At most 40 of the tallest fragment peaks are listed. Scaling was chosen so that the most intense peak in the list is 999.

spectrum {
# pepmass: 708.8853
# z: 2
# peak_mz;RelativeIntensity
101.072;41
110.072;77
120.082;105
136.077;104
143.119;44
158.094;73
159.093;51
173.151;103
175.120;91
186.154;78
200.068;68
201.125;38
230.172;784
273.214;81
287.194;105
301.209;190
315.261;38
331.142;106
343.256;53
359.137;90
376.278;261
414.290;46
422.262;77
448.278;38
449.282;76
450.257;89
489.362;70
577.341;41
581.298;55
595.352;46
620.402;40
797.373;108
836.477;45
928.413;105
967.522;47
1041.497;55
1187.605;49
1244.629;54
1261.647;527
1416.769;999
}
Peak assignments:
1416.769 prec
230.172 tag ion
376.278 y1
797.373 b5
287.194 b1
928.413 b6
136.077 imm Y
450.257 b2
422.262 a2
489.362 y2
1041.497 b7
581.298 b3
967.522 y6
836.477 y5
620.402 y3
Assignment: [TMT6plex]-GYMESMLK[TMT6plex]
How sure: confident, 99%
Next best: -
Matched intensity: 57% | Bonds covered: 6 of 7 | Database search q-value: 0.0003 | Protein match: ABC-type transporter, periplasmic component (H16_A0935, Q0KD40) | Taxon: Cupriavidus necator

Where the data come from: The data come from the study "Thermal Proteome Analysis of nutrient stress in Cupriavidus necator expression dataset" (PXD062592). Species sampled: Cupriavidus necator H16. The sample: strain: H16; material: cells. Enzyme used for proteolysis: trypsin. What were the spectra measured on? Q Exactive. Note that fragments of known charge are reported as if singly charged.